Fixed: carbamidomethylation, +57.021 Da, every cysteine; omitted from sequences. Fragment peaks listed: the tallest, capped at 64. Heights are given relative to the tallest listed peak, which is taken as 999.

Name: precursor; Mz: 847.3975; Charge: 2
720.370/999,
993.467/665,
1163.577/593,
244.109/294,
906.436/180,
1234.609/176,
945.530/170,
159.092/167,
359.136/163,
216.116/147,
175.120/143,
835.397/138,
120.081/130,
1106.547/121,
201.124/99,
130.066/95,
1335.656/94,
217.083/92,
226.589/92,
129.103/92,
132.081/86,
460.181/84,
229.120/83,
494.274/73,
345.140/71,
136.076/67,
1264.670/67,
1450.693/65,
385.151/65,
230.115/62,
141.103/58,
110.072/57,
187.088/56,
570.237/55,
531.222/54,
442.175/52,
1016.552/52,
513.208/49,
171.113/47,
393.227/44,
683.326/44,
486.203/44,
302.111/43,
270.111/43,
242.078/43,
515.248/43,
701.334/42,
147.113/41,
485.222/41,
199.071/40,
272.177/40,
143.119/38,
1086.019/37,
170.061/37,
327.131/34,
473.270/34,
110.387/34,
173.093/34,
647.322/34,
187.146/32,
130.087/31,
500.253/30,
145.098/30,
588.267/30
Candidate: GWDTAGLSADPETFAR [99%]
Modified residues: none | Chemical formula: C74H108N20O26 | Mass error: +3.6 ppm | Intensity explained: 74% | Bonds covered: 12 of 15 | Cleavage: one end was not made by the enzyme | Order not fixed by the main ion series: G1-W2, P11-E12, F14-A15
Annotation: 120.08 -> imm F; 143.12 -> internal-GL-CO; 145.10 -> internal-TA-CO; 159.09 -> imm W; 171.11 -> internal-GL; 173.09 -> internal-TA; 175.12 -> y(1); 199.07 -> internal-DT-H2O; 201.12 -> internal-LS; 216.12 -> a(2); 217.08 -> internal-DT; 230.12 -> internal-TAG; 244.11 -> b(2); 345.14 -> internal-DTAG; 359.14 -> b(3); 393.23 -> y(3); 442.18 -> b(4)-H2O; 460.18 -> b(4); 494.27 -> y(4); 513.21 -> b(5)-H2O; 531.22 -> b(5); 570.24 -> b(6)-H2O; 701.33 -> b(7); 720.37 -> y(6); 835.40 -> y(7); 906.44 -> y(8); 993.47 -> y(9); 1106.55 -> y(10); 1163.58 -> y(11); 1234.61 -> y(12); 1335.66 -> y(13); 1450.69 -> y(14)

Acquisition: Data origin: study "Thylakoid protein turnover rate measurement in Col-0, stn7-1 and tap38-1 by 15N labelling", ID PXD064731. In terms of species, the sample is from Arabidopsis thaliana. Sample conditions: strain: Col-0; genotype: wild type; treatment: 15N metabolic labelling. enzyme=trypsin. The instrument was Orbitrap Exploris 240, and the fragmentation method was HCD.